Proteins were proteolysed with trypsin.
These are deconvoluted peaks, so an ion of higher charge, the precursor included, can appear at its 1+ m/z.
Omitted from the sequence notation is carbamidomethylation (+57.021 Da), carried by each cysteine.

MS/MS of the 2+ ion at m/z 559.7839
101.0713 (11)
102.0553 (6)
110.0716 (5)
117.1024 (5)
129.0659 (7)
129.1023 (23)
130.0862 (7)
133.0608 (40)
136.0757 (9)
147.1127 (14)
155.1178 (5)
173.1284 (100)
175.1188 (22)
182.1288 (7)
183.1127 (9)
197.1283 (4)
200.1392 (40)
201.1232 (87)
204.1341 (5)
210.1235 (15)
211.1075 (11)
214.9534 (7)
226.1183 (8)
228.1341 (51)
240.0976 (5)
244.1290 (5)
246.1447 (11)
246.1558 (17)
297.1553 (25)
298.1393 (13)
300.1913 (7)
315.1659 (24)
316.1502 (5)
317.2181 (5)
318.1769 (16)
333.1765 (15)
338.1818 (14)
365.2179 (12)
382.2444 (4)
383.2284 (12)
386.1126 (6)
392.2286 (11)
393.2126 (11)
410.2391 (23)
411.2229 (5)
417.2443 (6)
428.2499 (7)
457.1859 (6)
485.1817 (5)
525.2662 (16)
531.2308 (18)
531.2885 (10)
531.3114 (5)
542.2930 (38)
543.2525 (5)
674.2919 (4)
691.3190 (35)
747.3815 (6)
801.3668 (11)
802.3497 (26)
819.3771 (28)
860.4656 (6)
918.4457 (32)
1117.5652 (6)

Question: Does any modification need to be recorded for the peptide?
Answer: Negative.

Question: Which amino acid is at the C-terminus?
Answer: Residue: lysine (K).

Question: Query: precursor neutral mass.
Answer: Result 1117.553 Da; calc: (m/z − 1.00728) × 2.

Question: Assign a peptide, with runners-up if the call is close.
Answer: SLVQCNVGNK (0.99)

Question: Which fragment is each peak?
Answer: 147.1127 -> y1; 318.1769 -> y3; 417.2443 -> y4; 531.2885 -> y5; 691.3190 -> y6; 819.3771 -> y7; 918.4457 -> y8; 201.1232 -> b2; 300.1913 -> b3; 428.2499 -> b4; 129.1023 -> y1-H2O; 130.0862 -> y1-NH3; 244.1290 -> y2-NH3; 674.2919 -> y6-NH3; 802.3497 -> y7-NH3; 183.1127 -> b2-H2O; 410.2391 -> b4-H2O; 411.2229 -> b4-NH3; 173.1284 -> a2; 200.1392 -> internal-VQ-CO; 228.1341 -> internal-VQ; 101.0713 -> immonium Q